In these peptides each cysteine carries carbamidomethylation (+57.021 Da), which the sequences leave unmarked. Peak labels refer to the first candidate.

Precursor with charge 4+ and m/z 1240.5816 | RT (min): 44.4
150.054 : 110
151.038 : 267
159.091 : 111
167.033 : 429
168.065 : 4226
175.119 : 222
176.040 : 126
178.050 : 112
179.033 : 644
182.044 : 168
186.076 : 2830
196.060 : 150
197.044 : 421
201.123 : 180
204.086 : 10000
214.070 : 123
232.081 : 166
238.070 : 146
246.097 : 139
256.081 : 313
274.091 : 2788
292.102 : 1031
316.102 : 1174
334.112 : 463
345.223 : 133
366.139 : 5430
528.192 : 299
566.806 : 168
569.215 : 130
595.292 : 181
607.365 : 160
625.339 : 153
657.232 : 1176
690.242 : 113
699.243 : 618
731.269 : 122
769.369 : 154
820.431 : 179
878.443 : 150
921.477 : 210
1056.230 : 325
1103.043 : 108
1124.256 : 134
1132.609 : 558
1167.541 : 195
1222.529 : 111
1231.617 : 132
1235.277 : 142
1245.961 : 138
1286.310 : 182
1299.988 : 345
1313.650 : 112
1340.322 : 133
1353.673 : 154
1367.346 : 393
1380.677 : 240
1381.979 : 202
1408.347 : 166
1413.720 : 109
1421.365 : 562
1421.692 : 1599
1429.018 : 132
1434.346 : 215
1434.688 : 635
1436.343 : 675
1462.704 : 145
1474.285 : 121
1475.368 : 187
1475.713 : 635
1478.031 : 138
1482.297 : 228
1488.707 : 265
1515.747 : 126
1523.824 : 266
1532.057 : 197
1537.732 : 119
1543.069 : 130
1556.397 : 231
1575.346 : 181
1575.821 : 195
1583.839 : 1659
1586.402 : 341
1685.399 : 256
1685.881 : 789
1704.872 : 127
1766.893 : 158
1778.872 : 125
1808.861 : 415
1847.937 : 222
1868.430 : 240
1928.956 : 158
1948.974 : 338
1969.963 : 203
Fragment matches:
168.065,ox HexNAc-2H2O
175.119,y1
186.076,ox HexNAc-H2O
201.123,b2
204.086,ox HexNAc
274.091,ox NeuAc-H2O
292.102,ox NeuAc
345.223,y3
366.139,ox HexHexNAc
528.192,ox Hex2HexNAc
566.806,b10(2+)
607.365,b5
657.232,ox HexHexNAcNeuAc
820.431,y7
921.477,y8
1056.230,Y1(3+)
1132.609,b10
1475.713,y14-NH3
1482.297,Y0(2+)
1583.839,Y1(2+)
Best candidate: LSLHRPALEDLLLGSEANLTCTLTGLR carrying about 1996 Da of N-glycan of unsettled composition
Estimated confidence: 90%
Neutral mass: 4958.297 Da

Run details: Protease used: trypsin. The spectra were recorded with HCD fragmentation.